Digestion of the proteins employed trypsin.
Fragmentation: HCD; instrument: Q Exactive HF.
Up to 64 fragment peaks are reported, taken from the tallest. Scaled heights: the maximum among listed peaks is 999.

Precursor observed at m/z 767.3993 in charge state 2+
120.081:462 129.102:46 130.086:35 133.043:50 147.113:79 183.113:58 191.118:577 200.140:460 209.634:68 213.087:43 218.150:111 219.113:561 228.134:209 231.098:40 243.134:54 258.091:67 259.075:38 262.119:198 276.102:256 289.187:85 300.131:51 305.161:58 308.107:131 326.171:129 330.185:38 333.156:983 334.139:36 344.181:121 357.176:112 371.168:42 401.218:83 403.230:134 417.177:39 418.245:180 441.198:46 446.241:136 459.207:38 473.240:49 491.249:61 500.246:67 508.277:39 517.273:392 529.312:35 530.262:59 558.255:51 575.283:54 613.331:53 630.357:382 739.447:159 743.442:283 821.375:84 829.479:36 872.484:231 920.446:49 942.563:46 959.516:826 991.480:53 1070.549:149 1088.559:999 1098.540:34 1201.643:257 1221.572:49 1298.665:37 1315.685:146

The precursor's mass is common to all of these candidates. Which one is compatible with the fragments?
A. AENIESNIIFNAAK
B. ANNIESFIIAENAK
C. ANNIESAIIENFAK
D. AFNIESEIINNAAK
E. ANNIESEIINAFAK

AFNIESEIINNAAK (D). The number of matched b and y ions is 4 for A, 3 for B, 3 for C, 16 for D and 4 for E.

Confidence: 0.99
Peaks accounted for:
1088.559 → y10
333.156 → b3
959.516 → y9
191.118 → a2
219.113 → b2
120.081 → immonium F
200.140 → y2-H2O
517.273 → y5
630.357 → y6
743.442 → y7
1201.643 → y11
872.484 → y8
228.134 → internal NI
262.119 → internal FN
418.245 → a4
1070.549 → y10-H2O
1315.685 → y12
446.241 → b4
403.230 → y4
357.176 → internal NIE
218.150 → y2
289.187 → y3
147.113 → y1
500.246 → y5-NH3
305.161 → a3
575.283 → b5
243.134 → internal IE
613.331 → y6-NH3
558.255 → b5-NH3
300.131 → internal NNA
129.102 → y1-H2O
371.168 → internal NNAA
459.207 → internal IESE
1298.665 → y12-NH3
130.086 → y1-NH3